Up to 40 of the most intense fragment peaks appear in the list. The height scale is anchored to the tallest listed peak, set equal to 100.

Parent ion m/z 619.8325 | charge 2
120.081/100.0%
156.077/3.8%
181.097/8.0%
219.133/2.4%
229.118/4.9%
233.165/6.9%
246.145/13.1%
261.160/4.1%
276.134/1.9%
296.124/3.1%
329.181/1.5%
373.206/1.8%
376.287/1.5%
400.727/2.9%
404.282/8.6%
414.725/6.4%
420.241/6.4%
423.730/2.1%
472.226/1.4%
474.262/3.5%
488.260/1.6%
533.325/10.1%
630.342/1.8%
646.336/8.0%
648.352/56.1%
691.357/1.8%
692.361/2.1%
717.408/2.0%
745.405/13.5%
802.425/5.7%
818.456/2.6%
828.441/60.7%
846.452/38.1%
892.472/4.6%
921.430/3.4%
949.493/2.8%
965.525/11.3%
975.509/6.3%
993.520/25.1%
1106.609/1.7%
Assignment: [TMTpro]-VEDPTFLN
Match probability: 0.99
Could also be: none
PTMs: a TMTpro tag on the N-terminus
Monoisotopic mass: 1237.6515 Da
Error: -0.9 ppm
Intensity explained: 83%
Cleavages seen: 7 of 7
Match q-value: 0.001
Protein's organism: Mus musculus
Observed mass: 1237.650 Da
Termini: one end was not made by the enzyme
Interpreted peaks:
mz,ion
120.081,F immonium
229.118,y2-NH3
233.165,internal FL-CO
246.145,y2
261.160,internal FL
376.287,a1
404.282,b1
533.325,b2
630.342,b3-H2O
648.352,b3
717.408,a4
745.405,b4
818.456,a5
828.441,b5-H2O
846.452,b5
965.525,a6
975.509,b6-H2O
993.520,b6
1106.609,b7

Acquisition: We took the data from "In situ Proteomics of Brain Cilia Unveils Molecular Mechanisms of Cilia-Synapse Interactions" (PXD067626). The sample originates from Mus musculus. The sample: extract: streptavidin-enriched biotinylated proteins; fraction: fraction 2. Protease used: trypsin. The method of fragmentation was HCD.